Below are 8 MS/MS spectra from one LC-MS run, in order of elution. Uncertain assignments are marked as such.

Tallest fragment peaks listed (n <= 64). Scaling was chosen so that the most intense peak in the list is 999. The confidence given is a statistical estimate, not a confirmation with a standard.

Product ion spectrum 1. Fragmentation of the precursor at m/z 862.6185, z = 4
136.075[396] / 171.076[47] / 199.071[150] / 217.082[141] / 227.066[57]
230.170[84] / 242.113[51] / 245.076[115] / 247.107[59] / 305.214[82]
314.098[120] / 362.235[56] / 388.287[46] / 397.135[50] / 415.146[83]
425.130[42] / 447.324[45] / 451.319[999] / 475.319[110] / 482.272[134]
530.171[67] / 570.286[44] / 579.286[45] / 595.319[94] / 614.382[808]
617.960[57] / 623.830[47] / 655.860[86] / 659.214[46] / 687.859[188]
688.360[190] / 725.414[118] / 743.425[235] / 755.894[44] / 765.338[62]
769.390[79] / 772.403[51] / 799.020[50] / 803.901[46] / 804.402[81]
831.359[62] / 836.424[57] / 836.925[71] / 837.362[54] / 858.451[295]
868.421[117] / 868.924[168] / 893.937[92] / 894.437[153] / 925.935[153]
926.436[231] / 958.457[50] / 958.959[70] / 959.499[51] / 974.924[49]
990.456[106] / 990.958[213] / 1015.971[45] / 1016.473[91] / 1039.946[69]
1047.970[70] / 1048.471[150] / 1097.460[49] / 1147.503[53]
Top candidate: (tmtpro)-GLM(ox)AGGRPEGQYS(ph)EDEDT(ph)DTDEYK(tmtpro)
ID confidence: 0.90
Alternative assignments: (tmtpro)-GLM(ox)AGGRPEGQYS(ph)EDEDTDT(ph)DEYK(tmtpro), probability 0.10
Modified residues: a TMTpro tag on the N-terminus, oxidation on M3, phosphorylation on S13, phosphorylation on T18 and a TMTpro tag on K24
Formula: C125[13C]14H215N31[15N]4O60P2S
Theoretical neutral mass: 3446.4396 Da
Share of listed intensity explained: 74%
Protein match: Chaperone Ric-8A (RIC8A, Q9NPQ8)
Protein positions: 424-447
Annotation, taking the likeliest candidate:
136.075[396] [immonium Y] / 171.076[47] [?] / 199.071[150] [int(DT-H2O)] / 217.082[141] [int(DT)] / 227.066[57] [int(ED-H2O)]
230.170[84] [?] / 242.113[51] [?] / 245.076[115] [int(ED)] / 247.107[59] [?] / 305.214[82] [tag ion]
314.098[120] [?] / 362.235[56] [b1] / 388.287[46] [?] / 397.135[50] [?] / 415.146[83] [?]
425.130[42] [?] / 447.324[45] [a2] / 451.319[999] [y1] / 475.319[110] [b2] / 482.272[134] [b7^2+]
530.171[67] [?] / 570.286[44] [?] / 579.286[45] [y7-H3PO4^2+] / 595.319[94] [b9^2+] / 614.382[808] [y2]
617.960[57] [?] / 623.830[47] [b10^2+] / 655.860[86] [?] / 659.214[46] [?] / 687.859[188] [b11^2+]
688.360[190] [b11^2+ isotope] / 725.414[118] [y3-H2O] / 743.425[235] [y3] / 755.894[44] [?] / 765.338[62] [?]
769.390[79] [b12^2+] / 772.403[51] [?] / 799.020[50] [?] / 803.901[46] [b13-H3PO4^2+] / 804.402[81] [b13-H3PO4^2+ isotope]
831.359[62] [?] / 836.424[57] [?] / 836.925[71] [?] / 837.362[54] [?] / 858.451[295] [y4]
868.421[117] [b14-H3PO4^2+] / 868.924[168] [b14-H3PO4^2+ isotope] / 893.937[92] [?] / 894.437[153] [?] / 925.935[153] [b15-H3PO4^2+]
926.436[231] [b15-H3PO4^2+ isotope] / 958.457[50] [?] / 958.959[70] [?] / 959.499[51] [y5] / 974.924[49] [b15^2+]
990.456[106] [b16-H3PO4^2+] / 990.958[213] [b16-H3PO4^2+ isotope] / 1015.971[45] [?] / 1016.473[91] [?] / 1039.946[69] [?]
1047.970[70] [b17-H3PO4^2+] / 1048.471[150] [b17-H3PO4^2+ isotope] / 1097.460[49] [?] / 1147.503[53] [?]

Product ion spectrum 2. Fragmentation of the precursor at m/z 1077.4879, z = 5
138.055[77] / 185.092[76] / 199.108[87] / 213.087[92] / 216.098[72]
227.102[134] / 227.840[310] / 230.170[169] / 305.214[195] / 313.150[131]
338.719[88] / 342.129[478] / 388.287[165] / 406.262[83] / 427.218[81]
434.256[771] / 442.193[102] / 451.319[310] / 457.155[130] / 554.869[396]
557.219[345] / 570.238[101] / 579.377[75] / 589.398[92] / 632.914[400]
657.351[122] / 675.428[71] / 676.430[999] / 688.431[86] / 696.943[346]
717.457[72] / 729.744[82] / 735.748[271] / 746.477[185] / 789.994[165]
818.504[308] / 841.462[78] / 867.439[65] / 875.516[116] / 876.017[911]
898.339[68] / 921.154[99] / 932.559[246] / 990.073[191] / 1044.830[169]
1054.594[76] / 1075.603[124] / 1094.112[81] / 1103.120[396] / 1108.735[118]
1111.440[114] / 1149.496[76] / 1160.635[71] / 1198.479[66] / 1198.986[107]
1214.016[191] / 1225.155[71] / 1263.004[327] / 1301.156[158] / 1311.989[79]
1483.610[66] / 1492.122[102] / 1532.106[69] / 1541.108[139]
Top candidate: (tmtpro)-EPGS(ph)GTESDTS(ph)PDFHNQENEPSQEDPEDLDGSVQGVK(tmtpro)PQK(tmtpro)
ID confidence: 0.50
Alternative assignments: (tmtpro)-EPGSGT(ph)ESDTS(ph)PDFHNQENEPSQEDPEDLDGSVQGVK(tmtpro)PQK(tmtpro), probability 0.10; (tmtpro)-EPGS(ph)GT(ph)ESDTSPDFHNQENEPSQEDPEDLDGSVQGVK(tmtpro)PQK(tmtpro), probability 0.10; (tmtpro)-EPGS(ph)GTES(ph)DTSPDFHNQENEPSQEDPEDLDGSVQGVK(tmtpro)PQK(tmtpro), probability 0.10; another sequence or form, probability 0.20
Annotation, taking the likeliest candidate:
138.055[77] [?] / 185.092[76] [int(PS)] / 199.108[87] [int(EP-CO)] / 213.087[92] [int(PD)] / 216.098[72] [int(SQ)]
227.102[134] [int(EP)] / 227.840[310] [?] / 230.170[169] [?] / 305.214[195] [tag ion] / 313.150[131] [int(PSQ)]
338.719[88] [y3^2+] / 342.129[478] [int(EDP)] / 388.287[165] [?] / 406.262[83] [a1] / 427.218[81] [?]
434.256[771] [b1] / 442.193[102] [int(EPSQ)] / 451.319[310] [y1] / 457.155[130] [int(DPED)] / 554.869[396] [y4^2+]
557.219[345] [int(PSQED)] / 570.238[101] [int(PEDLD)] / 579.377[75] [y2] / 589.398[92] [int(GVK(tmtpro))] / 632.914[400] [y6^2+]
657.351[122] [b4-H3PO4] / 675.428[71] [?] / 676.430[999] [y3] / 688.431[86] [y7-NH3^2+] / 696.943[346] [y7^2+]
717.457[72] [int(QGVK(tmtpro))] / 729.744[82] [?] / 735.748[271] [y15^3+] / 746.477[185] [y8^2+] / 789.994[165] [y9^2+]
818.504[308] [y10^2+] / 841.462[78] [?] / 867.439[65] [?] / 875.516[116] [?] / 876.017[911] [y11^2+]
898.339[68] [?] / 921.154[99] [y20^3+] / 932.559[246] [y12^2+] / 990.073[191] [y13^2+] / 1044.830[169] [?]
1054.594[76] [y14^2+] / 1075.603[124] [?] / 1094.112[81] [y15-H2O^2+] / 1103.120[396] [y15^2+] / 1108.735[118] [y4]
1111.440[114] [?] / 1149.496[76] [?] / 1160.635[71] [y16^2+] / 1198.479[66] [b19-H3PO4^2+] / 1198.986[107] [b19-H3PO4^2+ isotope]
1214.016[191] [?] / 1225.155[71] [y17^2+] / 1263.004[327] [b20-H3PO4^2+] / 1301.156[158] [?] / 1311.989[79] [b20^2+]
1483.610[66] [?] / 1492.122[102] [?] / 1532.106[69] [?] / 1541.108[139] [b25-H3PO4^2+]

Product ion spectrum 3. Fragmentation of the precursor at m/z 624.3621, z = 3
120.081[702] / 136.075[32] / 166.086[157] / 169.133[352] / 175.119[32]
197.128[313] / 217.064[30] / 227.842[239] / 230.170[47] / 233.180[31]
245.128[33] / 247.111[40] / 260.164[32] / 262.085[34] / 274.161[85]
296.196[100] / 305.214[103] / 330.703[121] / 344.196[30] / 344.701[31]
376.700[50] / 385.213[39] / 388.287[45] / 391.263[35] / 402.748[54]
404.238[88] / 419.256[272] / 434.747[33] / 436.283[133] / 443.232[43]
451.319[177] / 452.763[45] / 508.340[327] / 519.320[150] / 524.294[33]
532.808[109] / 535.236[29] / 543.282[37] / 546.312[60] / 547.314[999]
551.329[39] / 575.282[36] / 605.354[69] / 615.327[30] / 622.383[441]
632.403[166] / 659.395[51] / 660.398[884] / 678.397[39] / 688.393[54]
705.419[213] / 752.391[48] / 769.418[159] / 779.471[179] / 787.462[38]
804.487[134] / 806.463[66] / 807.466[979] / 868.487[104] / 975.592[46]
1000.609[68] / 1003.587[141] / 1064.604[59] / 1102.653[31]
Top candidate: (tmtpro)-NQLFPVVM(ox)NGK(tmtpro)
ID confidence: 0.99
Modified residues: a TMTpro tag on the N-terminus, oxidation on M8 and a TMTpro tag on K11
Formula: C72[13C]14H141N17[15N]4O22S
Theoretical neutral mass: 1870.0632 Da
Share of listed intensity explained: 83%
Protein match: DNA (cytosine-5)-methyltransferase 3B (DNMT3B, Q9UBC3)
Protein positions: 786-796
Annotation:
120.081[702] [immonium F] / 136.075[32] [?] / 166.086[157] [?] / 169.133[352] [int(PV-CO)] / 175.119[32] [?]
197.128[313] [int(PV)] / 217.064[30] [?] / 227.842[239] [?] / 230.170[47] [?] / 233.180[31] [?]
245.128[33] [int(FP)] / 247.111[40] [int(VM(ox))] / 260.164[32] [?] / 262.085[34] [int(M(ox)N)] / 274.161[85] [?]
296.196[100] [int(PVV)] / 305.214[103] [tag ion] / 330.703[121] [?] / 344.196[30] [int(FPV)] / 344.701[31] [?]
376.700[50] [y4-NH3^2+] / 385.213[39] [y4^2+] / 388.287[45] [?] / 391.263[35] [a1] / 402.748[54] [y5-CH4SO^2+]
404.238[88] [?] / 419.256[272] [b1] / 434.747[33] [y5^2+] / 436.283[133] [?] / 443.232[43] [int(PVVM(ox))]
451.319[177] [y1] / 452.763[45] [?] / 508.340[327] [y2] / 519.320[150] [a2] / 524.294[33] [y7-NH3^2+]
532.808[109] [y7^2+] / 535.236[29] [?] / 543.282[37] [?] / 546.312[60] [?] / 547.314[999] [b2]
551.329[39] [?] / 575.282[36] [?] / 605.354[69] [y3-NH3] / 615.327[30] [?] / 622.383[441] [y3]
632.403[166] [a3] / 659.395[51] [?] / 660.398[884] [b3] / 678.397[39] [?] / 688.393[54] [?]
705.419[213] [y4-CH4SO] / 752.391[48] [y4-NH3] / 769.418[159] [y4] / 779.471[179] [a4] / 787.462[38] [?]
804.487[134] [y5-CH4SO] / 806.463[66] [?] / 807.466[979] [b4] / 868.487[104] [y5] / 975.592[46] [a6]
1000.609[68] [y7-CH4SO] / 1003.587[141] [b6] / 1064.604[59] [y7] / 1102.653[31] [b7]

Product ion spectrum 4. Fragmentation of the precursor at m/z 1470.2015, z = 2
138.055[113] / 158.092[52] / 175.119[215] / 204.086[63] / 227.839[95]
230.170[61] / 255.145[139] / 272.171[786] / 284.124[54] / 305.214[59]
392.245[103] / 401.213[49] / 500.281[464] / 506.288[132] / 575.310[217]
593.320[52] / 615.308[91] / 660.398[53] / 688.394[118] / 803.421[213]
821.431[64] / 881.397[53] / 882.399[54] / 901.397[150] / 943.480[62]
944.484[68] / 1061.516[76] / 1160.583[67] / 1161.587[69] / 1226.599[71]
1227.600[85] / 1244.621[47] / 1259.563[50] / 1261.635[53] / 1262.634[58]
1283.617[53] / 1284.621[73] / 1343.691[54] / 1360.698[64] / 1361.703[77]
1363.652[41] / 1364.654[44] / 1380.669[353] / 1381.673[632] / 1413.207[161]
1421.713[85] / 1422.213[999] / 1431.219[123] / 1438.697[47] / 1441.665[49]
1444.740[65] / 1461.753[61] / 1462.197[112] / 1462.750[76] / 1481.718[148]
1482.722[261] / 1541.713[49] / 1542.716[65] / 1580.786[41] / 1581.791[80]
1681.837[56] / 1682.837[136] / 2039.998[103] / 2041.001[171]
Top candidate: (tmtpro)-SNS(ph)IDGSNVTVTPGPGEQTVDVEPR
ID confidence: 0.95
Modified residues: a TMTpro tag on the N-terminus and phosphorylation on S3
Formula: C113[13C]7H197N32[15N]2O49P
Theoretical neutral mass: 2938.3882 Da
Share of listed intensity explained: 58%
Protein match: Transcriptional-regulating factor 1 (TRERF1, Q96PN7)
Protein positions: 756-780
Annotation:
138.055[113] [?] / 158.092[52] [y1-NH3] / 175.119[215] [y1] / 204.086[63] [?] / 227.839[95] [?]
230.170[61] [?] / 255.145[139] [y2-NH3] / 272.171[786] [y2] / 284.124[54] [int(PGE)] / 305.214[59] [tag ion]
392.245[103] [b1] / 401.213[49] [y3] / 500.281[464] [y4] / 506.288[132] [b2] / 575.310[217] [b3-H3PO4]
593.320[52] [?] / 615.308[91] [y5] / 660.398[53] [?] / 688.394[118] [b4-H3PO4] / 803.421[213] [b5-H3PO4]
821.431[64] [?] / 881.397[53] [?] / 882.399[54] [?] / 901.397[150] [b5] / 943.480[62] [y8]
944.484[68] [y8 isotope] / 1061.516[76] [b8-H3PO4] / 1160.583[67] [b9-H3PO4] / 1161.587[69] [b9-H3PO4 isotope] / 1226.599[71] [y11]
1227.600[85] [y11 isotope] / 1244.621[47] [?] / 1259.563[50] [?] / 1261.635[53] [b10-H3PO4] / 1262.634[58] [b10-H3PO4 isotope]
1283.617[53] [y12] / 1284.621[73] [y12 isotope] / 1343.691[54] [?] / 1360.698[64] [b11-H3PO4] / 1361.703[77] [b11-H3PO4 isotope]
1363.652[41] [y13-NH3] / 1364.654[44] [y13-NH3 isotope] / 1380.669[353] [y13] / 1381.673[632] [?] / 1413.207[161] [?]
1421.713[85] [?] / 1422.213[999] [?] / 1431.219[123] [?] / 1438.697[47] [?] / 1441.665[49] [?]
1444.740[65] [?] / 1461.753[61] [b12-H3PO4] / 1462.197[112] [?] / 1462.750[76] [b12-H3PO4 isotope] / 1481.718[148] [y14]
1482.722[261] [y14 isotope] / 1541.713[49] [b12-H2O] / 1542.716[65] [b12-H2O isotope] / 1580.786[41] [y15] / 1581.791[80] [?]
1681.837[56] [y16] / 1682.837[136] [?] / 2039.998[103] [?] / 2041.001[171] [?]

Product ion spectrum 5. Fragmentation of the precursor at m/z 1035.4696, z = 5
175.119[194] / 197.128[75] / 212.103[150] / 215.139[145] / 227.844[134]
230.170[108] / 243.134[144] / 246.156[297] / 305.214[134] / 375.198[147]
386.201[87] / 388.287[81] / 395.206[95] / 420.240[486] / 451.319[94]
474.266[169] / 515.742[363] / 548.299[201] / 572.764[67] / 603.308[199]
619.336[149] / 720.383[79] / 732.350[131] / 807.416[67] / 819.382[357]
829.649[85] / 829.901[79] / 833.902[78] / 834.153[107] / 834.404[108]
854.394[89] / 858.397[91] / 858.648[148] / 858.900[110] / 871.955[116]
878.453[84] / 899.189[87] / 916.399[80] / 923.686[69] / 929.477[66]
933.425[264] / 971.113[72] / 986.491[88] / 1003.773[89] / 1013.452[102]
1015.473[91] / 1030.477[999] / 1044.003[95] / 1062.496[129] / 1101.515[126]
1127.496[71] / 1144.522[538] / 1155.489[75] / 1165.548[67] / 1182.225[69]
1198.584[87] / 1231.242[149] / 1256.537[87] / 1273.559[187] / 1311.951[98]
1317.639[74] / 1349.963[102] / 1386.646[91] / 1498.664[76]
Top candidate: (tmtpro)-NQATS(ph)ATS(ph)EK(tmtpro)DNDDDQSDK(tmtpro)GTYTIELENPNSEEVEAR
ID confidence: 0.15
Alternative assignments: (tmtpro)-NQAT(ph)SATS(ph)EK(tmtpro)DNDDDQSDK(tmtpro)GTYTIELENPNSEEVEAR, probability 0.10; (tmtpro)-NQAT(ph)S(ph)ATSEK(tmtpro)DNDDDQSDK(tmtpro)GTYTIELENPNSEEVEAR, probability 0.10; (tmtpro)-NQATS(ph)AT(ph)SEK(tmtpro)DNDDDQSDK(tmtpro)GTYTIELENPNSEEVEAR, probability 0.05; another sequence or form, probability 0.60
Annotation, taking the likeliest candidate:
175.119[194] [y1] / 197.128[75] [int(TI-H2O)] / 212.103[150] [int(NP)] / 215.139[145] [int(TI)] / 227.844[134] [?]
230.170[108] [?] / 243.134[144] [int(IE)] / 246.156[297] [y2] / 305.214[134] [tag ion] / 375.198[147] [y3]
386.201[87] [?] / 388.287[81] [?] / 395.206[95] [?] / 420.240[486] [?] / 451.319[94] [?]
474.266[169] [y4] / 515.742[363] [y9^2+] / 548.299[201] [?] / 572.764[67] [y10^2+] / 603.308[199] [y5]
619.336[149] [?] / 720.383[79] [?] / 732.350[131] [y6] / 807.416[67] [?] / 819.382[357] [y7]
829.649[85] [?] / 829.901[79] [?] / 833.902[78] [?] / 834.153[107] [?] / 834.404[108] [?]
854.394[89] [?] / 858.397[91] [?] / 858.648[148] [?] / 858.900[110] [?] / 871.955[116] [?]
878.453[84] [?] / 899.189[87] [?] / 916.399[80] [y8-NH3] / 923.686[69] [?] / 929.477[66] [?]
933.425[264] [y8] / 971.113[72] [?] / 986.491[88] [?] / 1003.773[89] [?] / 1013.452[102] [y9-NH3]
1015.473[91] [?] / 1030.477[999] [y9] / 1044.003[95] [?] / 1062.496[129] [?] / 1101.515[126] [?]
1127.496[71] [b8-H3PO4] / 1144.522[538] [y10] / 1155.489[75] [?] / 1165.548[67] [?] / 1182.225[69] [?]
1198.584[87] [?] / 1231.242[149] [?] / 1256.537[87] [b9-H3PO4] / 1273.559[187] [y11] / 1311.951[98] [?]
1317.639[74] [?] / 1349.963[102] [?] / 1386.646[91] [y12] / 1498.664[76] [y13-NH3]

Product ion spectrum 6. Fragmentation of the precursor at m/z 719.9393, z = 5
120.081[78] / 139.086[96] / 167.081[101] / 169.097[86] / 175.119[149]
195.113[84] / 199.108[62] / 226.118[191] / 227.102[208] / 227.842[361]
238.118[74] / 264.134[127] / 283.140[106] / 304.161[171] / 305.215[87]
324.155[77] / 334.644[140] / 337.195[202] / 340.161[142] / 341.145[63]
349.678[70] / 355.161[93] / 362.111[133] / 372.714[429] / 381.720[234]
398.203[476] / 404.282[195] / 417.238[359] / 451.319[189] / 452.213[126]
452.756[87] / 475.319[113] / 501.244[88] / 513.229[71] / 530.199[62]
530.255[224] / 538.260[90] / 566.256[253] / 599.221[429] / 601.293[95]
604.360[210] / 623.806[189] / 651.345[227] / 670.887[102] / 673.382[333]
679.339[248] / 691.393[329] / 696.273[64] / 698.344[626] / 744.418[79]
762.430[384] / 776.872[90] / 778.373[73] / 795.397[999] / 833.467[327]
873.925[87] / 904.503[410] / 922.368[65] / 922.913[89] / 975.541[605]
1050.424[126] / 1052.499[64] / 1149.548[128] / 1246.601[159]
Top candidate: (tmtpro)-VAESAAAAPQGGPELPPS(ph)PAS(ph)PPEQPPAPEER
ID confidence: 0.99
Modified residues: a TMTpro tag on the N-terminus, phosphorylation on S18 and phosphorylation on S21
Formula: C144[13C]7H238N38[15N]2O57P2
Theoretical neutral mass: 3594.6605 Da
Share of listed intensity explained: 67%
Protein match: PWWP domain-containing protein 2A (PWWP2A, Q96N64)
Protein positions: 99-130
Annotation:
120.081[78] [?] / 139.086[96] [?] / 167.081[101] [?] / 169.097[86] [int(AP)] / 175.119[149] [y1]
195.113[84] [int(PP)] / 199.108[62] [int(PE-CO)] / 226.118[191] [int(PQ)] / 227.102[208] [int(PE)] / 227.842[361] [?]
238.118[74] [?] / 264.134[127] [?] / 283.140[106] [int(PQG)] / 304.161[171] [y2] / 305.215[87] [tag ion]
324.155[77] [int(PPE)] / 334.644[140] [?] / 337.195[202] [?] / 340.161[142] [int(PQGG)] / 341.145[63] [int(GGPE)]
349.678[70] [y6^2+] / 355.161[93] [int(PEQ)] / 362.111[133] [int(PPS(ph))] / 372.714[429] [?] / 381.720[234] [?]
398.203[476] [y7^2+] / 404.282[195] [b1] / 417.238[359] [?] / 451.319[189] [?] / 452.213[126] [int(PPEQ)]
452.756[87] [?] / 475.319[113] [b2] / 501.244[88] [?] / 513.229[71] [y4-NH3] / 530.199[62] [int(PPS(ph)PA)]
530.255[224] [y4] / 538.260[90] [?] / 566.256[253] [int(PQGGPE)] / 599.221[429] [?] / 601.293[95] [y5]
604.360[210] [b3] / 623.806[189] [y11^2+] / 651.345[227] [?] / 670.887[102] [?] / 673.382[333] [b4-H2O]
679.339[248] [?] / 691.393[329] [b4] / 696.273[64] [?] / 698.344[626] [y6] / 744.418[79] [b5-H2O]
762.430[384] [b5] / 776.872[90] [?] / 778.373[73] [y7-NH3] / 795.397[999] [y7] / 833.467[327] [b6]
873.925[87] [?] / 904.503[410] [b7] / 922.368[65] [?] / 922.913[89] [y17-H3PO4^2+] / 975.541[605] [b8]
1050.424[126] [?] / 1052.499[64] [y9] / 1149.548[128] [y10] / 1246.601[159] [y11]

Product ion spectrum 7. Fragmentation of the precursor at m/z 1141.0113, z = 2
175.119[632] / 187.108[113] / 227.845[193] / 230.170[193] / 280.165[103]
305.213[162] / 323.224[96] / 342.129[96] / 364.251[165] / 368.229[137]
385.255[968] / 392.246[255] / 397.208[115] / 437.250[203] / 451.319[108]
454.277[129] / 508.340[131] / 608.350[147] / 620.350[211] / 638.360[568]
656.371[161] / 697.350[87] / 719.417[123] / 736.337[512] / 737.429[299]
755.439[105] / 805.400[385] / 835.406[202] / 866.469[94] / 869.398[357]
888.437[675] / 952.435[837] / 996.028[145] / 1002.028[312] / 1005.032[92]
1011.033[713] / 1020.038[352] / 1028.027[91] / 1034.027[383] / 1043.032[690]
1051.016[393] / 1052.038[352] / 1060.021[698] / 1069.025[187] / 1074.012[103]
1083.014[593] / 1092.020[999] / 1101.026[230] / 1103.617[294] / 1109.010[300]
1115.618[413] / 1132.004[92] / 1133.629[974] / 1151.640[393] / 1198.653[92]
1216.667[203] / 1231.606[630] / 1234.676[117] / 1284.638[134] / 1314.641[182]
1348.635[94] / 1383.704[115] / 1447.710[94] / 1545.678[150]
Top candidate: (tmtpro)-SM(ox)GTGDT(ph)PGLEVPSS(ph)PLR
ID confidence: 0.98
Modified residues: a TMTpro tag on the N-terminus, oxidation on M2, phosphorylation on T7 and phosphorylation on S15
Formula: C83[13C]7H152N22[15N]2O38P2S
Theoretical neutral mass: 2280.0071 Da
Share of listed intensity explained: 49%
Protein match: Zinc finger C3HC-type protein 1 (ZC3HC1, Q86WB0)
Protein positions: 381-398
Annotation:
175.119[632] [y1] / 187.108[113] [?] / 227.845[193] [?] / 230.170[193] [?] / 280.165[103] [?]
305.213[162] [tag ion] / 323.224[96] [?] / 342.129[96] [?] / 364.251[165] [a1] / 368.229[137] [y3-NH3]
385.255[968] [y3] / 392.246[255] [b1] / 397.208[115] [int(PGLE)] / 437.250[203] [?] / 451.319[108] [?]
454.277[129] [y4-H3PO4] / 508.340[131] [?] / 608.350[147] [?] / 620.350[211] [?] / 638.360[568] [y6-H3PO4]
656.371[161] [?] / 697.350[87] [b4] / 719.417[123] [?] / 736.337[512] [y6] / 737.429[299] [y7-H3PO4]
755.439[105] [?] / 805.400[385] [b6-CH4SO] / 835.406[202] [y7] / 866.469[94] [y8-H3PO4] / 869.398[357] [b6]
888.437[675] [?] / 952.435[837] [b7-H3PO4] / 996.028[145] [?] / 1002.028[312] [?] / 1005.032[92] [?]
1011.033[713] [?] / 1020.038[352] [?] / 1028.027[91] [?] / 1034.027[383] [?] / 1043.032[690] [?]
1051.016[393] [?] / 1052.038[352] [?] / 1060.021[698] [?] / 1069.025[187] [?] / 1074.012[103] [?]
1083.014[593] [?] / 1092.020[999] [precursor-H3PO4^2+] / 1101.026[230] [?] / 1103.617[294] [?] / 1109.010[300] [precursor-CH4SO^2+]
1115.618[413] [?] / 1132.004[92] [precursor-H2O^2+] / 1133.629[974] [y11-H3PO4] / 1151.640[393] [?] / 1198.653[92] [?]
1216.667[203] [?] / 1231.606[630] [y11] / 1234.676[117] [?] / 1284.638[134] [?] / 1314.641[182] [y12-H3PO4]
1348.635[94] [b11-H3PO4] / 1383.704[115] [?] / 1447.710[94] [b12-H3PO4] / 1545.678[150] [b12]

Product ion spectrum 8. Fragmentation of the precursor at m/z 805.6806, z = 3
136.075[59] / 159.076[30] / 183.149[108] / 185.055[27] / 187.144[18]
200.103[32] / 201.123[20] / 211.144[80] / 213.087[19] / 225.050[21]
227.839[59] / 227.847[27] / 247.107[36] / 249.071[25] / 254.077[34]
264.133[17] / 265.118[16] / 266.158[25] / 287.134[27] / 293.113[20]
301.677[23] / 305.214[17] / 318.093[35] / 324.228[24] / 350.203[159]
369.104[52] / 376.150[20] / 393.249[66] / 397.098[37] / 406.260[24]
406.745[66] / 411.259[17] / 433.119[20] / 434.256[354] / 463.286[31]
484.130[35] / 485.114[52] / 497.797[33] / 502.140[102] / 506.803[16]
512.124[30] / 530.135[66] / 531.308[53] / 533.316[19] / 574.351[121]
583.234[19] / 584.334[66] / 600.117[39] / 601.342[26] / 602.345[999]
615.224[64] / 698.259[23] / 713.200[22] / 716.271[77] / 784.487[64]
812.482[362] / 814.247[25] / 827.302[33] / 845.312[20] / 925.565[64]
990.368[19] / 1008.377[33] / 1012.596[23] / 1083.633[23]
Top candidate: (tmtpro)-EPAPLLSAQYETLS(ph)DS(ph)DD
ID confidence: 0.80
Alternative assignments: (tmtpro)-EPAPLLSAQYET(ph)LSDS(ph)DD, probability 0.10
Protein match: Nuclear receptor corepressor 1 (NCOR1, O75376)
Protein positions: 2423-2440
Annotation, taking the likeliest candidate:
136.075[59] [immonium Y] / 159.076[30] [int(SA)] / 183.149[108] [int(PL-CO)] / 185.055[27] [?] / 187.144[18] [?]
200.103[32] [int(AQ)] / 201.123[20] [int(LS)] / 211.144[80] [int(PL)] / 213.087[19] [?] / 225.050[21] [?]
227.839[59] [?] / 227.847[27] [?] / 247.107[36] [?] / 249.071[25] [y2] / 254.077[34] [?]
264.133[17] [?] / 265.118[16] [int(YE-CO)] / 266.158[25] [?] / 287.134[27] [int(SAQ)] / 293.113[20] [int(YE)]
301.677[23] [?] / 305.214[17] [tag ion] / 318.093[35] [y3-H3PO4] / 324.228[24] [int(PLL)] / 350.203[159] [?]
369.104[52] [?] / 376.150[20] [?] / 393.249[66] [?] / 397.098[37] [?] / 406.260[24] [a1]
406.745[66] [?] / 411.259[17] [int(PLLS)] / 433.119[20] [y4-H3PO4] / 434.256[354] [b1] / 463.286[31] [?]
484.130[35] [?] / 485.114[52] [?] / 497.797[33] [?] / 502.140[102] [?] / 506.803[16] [?]
512.124[30] [?] / 530.135[66] [?] / 531.308[53] [b2] / 533.316[19] [?] / 574.351[121] [a3]
583.234[19] [?] / 584.334[66] [b3-H2O] / 600.117[39] [y5-H3PO4] / 601.342[26] [?] / 602.345[999] [b3]
615.224[64] [?] / 698.259[23] [?] / 713.200[22] [y6-H3PO4] / 716.271[77] [?] / 784.487[64] [a5]
812.482[362] [b5] / 814.247[25] [y7-H3PO4] / 827.302[33] [?] / 845.312[20] [?] / 925.565[64] [b6]
990.368[19] [?] / 1008.377[33] [?] / 1012.596[23] [b7] / 1083.633[23] [b8]

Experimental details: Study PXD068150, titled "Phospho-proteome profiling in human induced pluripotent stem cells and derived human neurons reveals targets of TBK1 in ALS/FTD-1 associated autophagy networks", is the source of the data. The sample was prepared from Homo sapiens. Conditions of this sample: method: TMTpro 18-plex, Orbitrap HCD MS2. Enzymatic digestion was performed using trypsin. Peptides were fragmented with HCD.